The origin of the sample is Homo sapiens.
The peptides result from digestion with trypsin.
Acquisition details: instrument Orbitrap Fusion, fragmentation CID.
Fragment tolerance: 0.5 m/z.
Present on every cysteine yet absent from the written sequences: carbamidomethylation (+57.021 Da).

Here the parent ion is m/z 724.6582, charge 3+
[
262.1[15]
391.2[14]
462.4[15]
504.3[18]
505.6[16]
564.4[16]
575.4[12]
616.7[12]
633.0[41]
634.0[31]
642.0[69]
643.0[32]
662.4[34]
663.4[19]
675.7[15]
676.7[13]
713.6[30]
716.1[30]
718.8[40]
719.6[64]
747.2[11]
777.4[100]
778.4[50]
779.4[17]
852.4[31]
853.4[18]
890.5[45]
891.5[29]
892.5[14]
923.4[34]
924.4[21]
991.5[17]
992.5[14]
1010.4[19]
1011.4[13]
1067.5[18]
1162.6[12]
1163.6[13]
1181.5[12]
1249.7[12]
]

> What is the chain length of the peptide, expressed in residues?
Peptide length = 19 residues.

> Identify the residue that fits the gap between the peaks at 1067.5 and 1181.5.
gap=114.0; residue=asparagine (N); residue mass=114.0

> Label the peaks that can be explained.
262.1 = y2, 391.2 = y3, 504.3 = y4, 575.4 = y5, 662.4 = y6, 777.4 = y7, 890.5 = y8, 991.5 = y9, 1162.6 = y11, 1249.7 = y12, 564.4 = b4, 852.4 = b6, 923.4 = b7, 462.4 = b7 2+, 1010.4 = b8, 1067.5 = b9, 1181.5 = b10, 642.0 = b11 2+, 716.1 = y14-H2O 2+, 633.0 = b11-H2O 2+, 718.8 = p-H2O 3+, 663.4 = y6 isotope, 778.4 = y7 isotope, 853.4 = b6 isotope, 924.4 = b7 isotope, 1011.4 = b8 isotope

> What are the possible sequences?
RYEDCQASGNTLDSALESR (prob. 99%)

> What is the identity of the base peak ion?
Identity of m/z 777.4: y7 - the last 7 residues (DSALESR), charge 1+.